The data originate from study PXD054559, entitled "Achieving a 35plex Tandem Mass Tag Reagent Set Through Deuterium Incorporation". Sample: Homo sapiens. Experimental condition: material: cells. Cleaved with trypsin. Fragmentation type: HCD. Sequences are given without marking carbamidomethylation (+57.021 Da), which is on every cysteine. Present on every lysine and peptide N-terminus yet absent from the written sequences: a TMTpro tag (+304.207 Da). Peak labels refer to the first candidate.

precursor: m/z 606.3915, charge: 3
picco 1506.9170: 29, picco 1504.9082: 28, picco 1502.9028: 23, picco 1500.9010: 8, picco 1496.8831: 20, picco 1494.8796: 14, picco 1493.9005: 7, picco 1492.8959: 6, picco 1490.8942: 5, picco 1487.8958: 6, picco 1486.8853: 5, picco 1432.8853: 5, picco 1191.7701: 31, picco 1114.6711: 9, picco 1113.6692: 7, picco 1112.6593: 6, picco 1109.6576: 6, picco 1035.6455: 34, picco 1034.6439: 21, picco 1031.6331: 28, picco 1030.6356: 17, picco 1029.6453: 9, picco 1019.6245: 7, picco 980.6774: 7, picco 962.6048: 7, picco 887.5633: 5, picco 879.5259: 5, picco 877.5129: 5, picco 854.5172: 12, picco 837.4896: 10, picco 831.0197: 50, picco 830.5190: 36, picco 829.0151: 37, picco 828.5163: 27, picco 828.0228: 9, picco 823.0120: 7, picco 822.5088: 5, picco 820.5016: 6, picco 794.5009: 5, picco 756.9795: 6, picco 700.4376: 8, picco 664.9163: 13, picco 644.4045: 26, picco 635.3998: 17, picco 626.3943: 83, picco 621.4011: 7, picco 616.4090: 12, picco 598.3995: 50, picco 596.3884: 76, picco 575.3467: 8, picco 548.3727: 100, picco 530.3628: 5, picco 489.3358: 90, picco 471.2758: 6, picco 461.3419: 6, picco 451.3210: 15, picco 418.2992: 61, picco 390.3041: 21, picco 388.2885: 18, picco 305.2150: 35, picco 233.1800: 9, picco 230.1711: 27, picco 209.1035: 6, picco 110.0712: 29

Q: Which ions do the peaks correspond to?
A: y1 +K 451.3210, y2 +P 548.3727, y3 +K 980.6774, y5 +PN 1191.7701, y5^2+ 596.3884, y6^2+ +H 664.9163, y7^2+ +A 700.4376, b1 +L 418.2992, b2 +A 489.3358, b3 +H 626.3943, b5 +PN 837.4896, b6^2+ +K 635.3998, y2-H2O 530.3628, a1 390.3041, a2 461.3419, a3 598.3995, int AH 209.1035, int PNK 644.4045, immonium H 110.0712, tag ion 305.2150

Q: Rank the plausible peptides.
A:
#1 LAHPNKPK (prob. 0.99)

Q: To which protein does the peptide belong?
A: Jupiter microtubule associated homolog 2 (JPT2, Q9H910), residues 105 to 112.

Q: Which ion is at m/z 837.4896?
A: The peak at m/z 837.4896 is b5: the first 5 residues (LAHPN), charge 1+.

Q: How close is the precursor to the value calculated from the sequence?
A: Expected m/z 606.3908; deviation +1.2 ppm.

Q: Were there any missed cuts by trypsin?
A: None.